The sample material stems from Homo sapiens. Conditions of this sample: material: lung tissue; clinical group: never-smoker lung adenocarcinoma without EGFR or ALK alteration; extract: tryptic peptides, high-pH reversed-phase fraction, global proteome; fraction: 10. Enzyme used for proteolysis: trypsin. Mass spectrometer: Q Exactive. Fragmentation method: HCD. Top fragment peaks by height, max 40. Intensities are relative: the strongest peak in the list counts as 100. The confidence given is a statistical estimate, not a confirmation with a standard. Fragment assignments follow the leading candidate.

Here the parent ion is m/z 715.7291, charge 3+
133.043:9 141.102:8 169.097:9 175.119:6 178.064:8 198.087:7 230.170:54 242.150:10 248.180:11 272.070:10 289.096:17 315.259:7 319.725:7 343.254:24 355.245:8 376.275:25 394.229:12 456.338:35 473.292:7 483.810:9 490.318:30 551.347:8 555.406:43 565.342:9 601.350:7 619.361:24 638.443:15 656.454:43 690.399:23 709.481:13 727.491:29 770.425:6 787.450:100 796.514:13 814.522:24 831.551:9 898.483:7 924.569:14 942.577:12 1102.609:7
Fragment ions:
y1 +K(+229.16) 376.275
y2 +N 490.318
y3 +E 619.361
y4 +A 690.399
y5 +P 787.450
y5^2 394.229
b1 +(+229.16)-L 343.254
b2 +L 456.338
b3 +V 555.406
b4 +T 656.454
b5 +A 727.491
b6 +S 814.522
b7 +Q 942.577
b8 +C(+57.02) 1102.609
y2-17 473.292
y3-18 601.350
y5-17 770.425
y6-17 898.483
b4-18 638.443
b5-18 709.481
b6-18 796.514
b7-18 924.569
a1 315.259
PA-28 internal 141.102
PA internal 169.097
QC(+57.02) internal 289.096
imm C(cam) 133.043
tag ion 230.170
Proposed peptide: (+229.16)-LLVTASQC(+57.02)QQPAENK(+229.16) [secure, 99%]
Precursor mass error: -0.5 ppm
Intensity explained: 86%
Protein match: Adenylyl cyclase-associated protein 1 (CAP1, Q01518)
Observed mass: 2144.165 Da
Specificity: one end was not made by the enzyme
Residues whose order the peaks leave open: none